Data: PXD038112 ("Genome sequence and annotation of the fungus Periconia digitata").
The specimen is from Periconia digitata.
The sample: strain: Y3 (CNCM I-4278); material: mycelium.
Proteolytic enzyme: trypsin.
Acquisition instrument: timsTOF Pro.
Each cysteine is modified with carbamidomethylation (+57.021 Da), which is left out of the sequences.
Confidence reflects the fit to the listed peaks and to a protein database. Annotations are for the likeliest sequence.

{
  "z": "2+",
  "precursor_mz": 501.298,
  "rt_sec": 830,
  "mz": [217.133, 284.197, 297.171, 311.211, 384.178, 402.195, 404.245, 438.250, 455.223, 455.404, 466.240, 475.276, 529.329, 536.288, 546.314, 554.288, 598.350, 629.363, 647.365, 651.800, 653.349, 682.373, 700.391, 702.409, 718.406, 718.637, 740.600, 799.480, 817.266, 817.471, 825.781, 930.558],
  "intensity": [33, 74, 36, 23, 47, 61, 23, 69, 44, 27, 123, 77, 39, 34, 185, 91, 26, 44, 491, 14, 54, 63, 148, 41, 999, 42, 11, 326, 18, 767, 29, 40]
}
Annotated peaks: 284.197 (b3), 404.245 (y4), 475.276 (y5), 546.314 (y6), 598.350 (b7), 629.363 (y7-H2O), 647.365 (y7), 700.391 (y8-H2O), 718.406 (y8), 799.480 (y9-H2O), 817.471 (y9), 930.558 (y10)
Top candidate: AIVATAAGTVK (prob. 99%)
Modified residues: none | Bond coverage: 7 of 10 | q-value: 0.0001 | From protein: Pre-mRNA-processing factor 19 (PDIGIT_LOCUS14192, A0A9W4USG1) | Residues whose order the peaks leave open: G8-K11